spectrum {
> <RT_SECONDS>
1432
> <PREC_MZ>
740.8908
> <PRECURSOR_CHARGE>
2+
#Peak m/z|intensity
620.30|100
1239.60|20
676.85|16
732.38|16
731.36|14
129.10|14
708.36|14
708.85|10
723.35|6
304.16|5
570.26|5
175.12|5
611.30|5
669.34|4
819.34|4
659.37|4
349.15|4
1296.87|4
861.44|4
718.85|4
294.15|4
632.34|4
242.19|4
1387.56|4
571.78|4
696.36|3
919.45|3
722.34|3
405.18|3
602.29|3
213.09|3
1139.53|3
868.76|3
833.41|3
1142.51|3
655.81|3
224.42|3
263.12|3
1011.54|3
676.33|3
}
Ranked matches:
  KLPSGHSDLLEER (prob. 0.99)
PTMs: none | Intensity explained: 57% | Order not fixed by the main ion series: S4-H6, S7-D8, L9-E11
Annotated peaks:
y1 +R: 175.12
y2 +E: 304.16
y5 +LLE: 659.37
y7 +SD: 861.44
y10(2+) +SGH: 571.78
y11 +P: 1239.60
y11(2+): 620.30
y12(2+) +L: 676.85
b2 +KL: 242.19
y11-H2O(2+): 611.30
parent-NH3(2+): 732.38

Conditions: The sample: run type: standard. Fragmentation type: HCD. Material: synthetic peptides.